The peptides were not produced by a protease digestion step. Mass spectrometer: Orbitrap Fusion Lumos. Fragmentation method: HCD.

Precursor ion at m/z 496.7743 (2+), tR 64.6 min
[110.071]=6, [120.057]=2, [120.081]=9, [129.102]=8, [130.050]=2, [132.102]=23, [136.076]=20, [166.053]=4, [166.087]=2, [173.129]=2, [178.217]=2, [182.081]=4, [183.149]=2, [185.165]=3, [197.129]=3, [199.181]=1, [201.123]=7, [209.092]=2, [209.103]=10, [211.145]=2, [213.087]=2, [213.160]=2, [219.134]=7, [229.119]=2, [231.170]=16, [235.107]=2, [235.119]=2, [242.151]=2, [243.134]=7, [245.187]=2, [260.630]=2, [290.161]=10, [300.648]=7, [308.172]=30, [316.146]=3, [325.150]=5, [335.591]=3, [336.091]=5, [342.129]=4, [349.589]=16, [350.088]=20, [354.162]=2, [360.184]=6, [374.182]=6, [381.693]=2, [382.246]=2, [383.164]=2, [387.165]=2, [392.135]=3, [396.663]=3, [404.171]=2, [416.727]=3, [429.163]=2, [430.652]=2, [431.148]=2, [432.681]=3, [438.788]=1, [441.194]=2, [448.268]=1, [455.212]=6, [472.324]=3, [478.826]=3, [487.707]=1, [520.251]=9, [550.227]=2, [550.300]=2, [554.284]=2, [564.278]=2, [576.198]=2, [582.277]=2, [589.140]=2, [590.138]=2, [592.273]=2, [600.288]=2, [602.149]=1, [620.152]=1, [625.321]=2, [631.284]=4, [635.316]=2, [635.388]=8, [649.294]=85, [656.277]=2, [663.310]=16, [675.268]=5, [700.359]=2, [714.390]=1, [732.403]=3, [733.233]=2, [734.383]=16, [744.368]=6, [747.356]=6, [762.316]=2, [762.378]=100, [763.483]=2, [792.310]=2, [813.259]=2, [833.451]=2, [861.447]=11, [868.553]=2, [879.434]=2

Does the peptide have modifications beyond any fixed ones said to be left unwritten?
No.

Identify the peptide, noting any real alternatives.
HAVPDELVL
P(correct): 99%
Runners-up: nothing close

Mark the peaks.
132.10  y(1)
231.17  y(2)
209.10  b(2)
308.17  b(3)
520.25  b(5)
260.63  b(5)++
649.29  b(6)
325.15  b(6)++
762.38  b(7)
381.69  b(7)++
861.45  b(8)
213.16  y(2)-H2O
290.16  b(3)-H2O
631.28  b(6)-H2O
316.15  b(6)-H2O++
744.37  b(7)-H2O
734.38  a(7)
833.45  a(8)
197.13  int. VP
213.09  int. PD
243.13  int. EL
342.13  int. PDE
455.21  int. PDEL
554.28  int. PDELV
110.07  imm H

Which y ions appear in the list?
y1 and y2.

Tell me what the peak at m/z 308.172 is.
m/z 308.172 represents b(3), namely the first 3 residues (HAV), charge 1+.

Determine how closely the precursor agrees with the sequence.
The calculated value is m/z 496.7742, and the resulting error is +0.2 ppm.

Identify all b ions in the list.
b2, b3, b5, b6, b7 and b8.